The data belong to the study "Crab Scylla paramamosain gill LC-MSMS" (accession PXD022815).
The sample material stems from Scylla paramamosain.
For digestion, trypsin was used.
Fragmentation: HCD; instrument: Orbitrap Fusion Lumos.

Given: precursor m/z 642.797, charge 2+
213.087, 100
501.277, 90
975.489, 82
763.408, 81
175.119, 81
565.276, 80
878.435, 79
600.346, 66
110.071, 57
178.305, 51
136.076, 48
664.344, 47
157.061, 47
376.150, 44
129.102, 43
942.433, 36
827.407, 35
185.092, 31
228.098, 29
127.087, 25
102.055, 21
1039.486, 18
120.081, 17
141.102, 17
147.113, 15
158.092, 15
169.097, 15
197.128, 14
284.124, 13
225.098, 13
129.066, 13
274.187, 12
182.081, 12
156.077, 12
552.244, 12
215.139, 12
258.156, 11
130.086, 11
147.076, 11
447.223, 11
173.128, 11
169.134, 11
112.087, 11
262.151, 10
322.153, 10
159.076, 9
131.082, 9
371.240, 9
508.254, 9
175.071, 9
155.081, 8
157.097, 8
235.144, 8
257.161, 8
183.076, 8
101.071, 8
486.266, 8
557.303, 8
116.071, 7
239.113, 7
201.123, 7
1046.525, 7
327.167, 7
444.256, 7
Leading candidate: SSAPDYVGSM[Oxidation]VR [firm]
PTMs: oxidation on M10; Chemical formula: C53H85N15O20S; Theoretical neutral mass: 1283.5816 Da; Explained intensity: 59%; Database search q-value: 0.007; Protein: Uncharacterized protein (O3P69_019719, A0AAW0T121); Residues: 427-438; Species: Scylla paramamosain; Precursor neutral mass: 1283.579 Da; Order not shown by the fragments: S9-M10
Marked peaks: 501.277 is y5-CH4SO | 975.489 is y9-CH4SO | 763.408 is y7-CH4SO | 175.119 is y1 | 565.276 is y5 | 878.435 is y8-CH4SO | 600.346 is y6-CH4SO | 136.076 is Y immonium | 664.344 is y6 | 157.061 is b2-H2O | 376.150 is internal-PDY | 942.433 is y8 | 827.407 is y7 | 228.098 is b3-H2O | 1039.486 is y9 | 158.092 is y1-NH3 | 284.124 is internal-APD | 274.187 is y2 | 147.076 is a2 | 112.087 is R-NH3 immonium | 508.254 is y4 | 175.071 is b2 | 257.161 is y2-NH3 | 1046.525 is y10-CH4SO | 444.256 is y4-CH4SO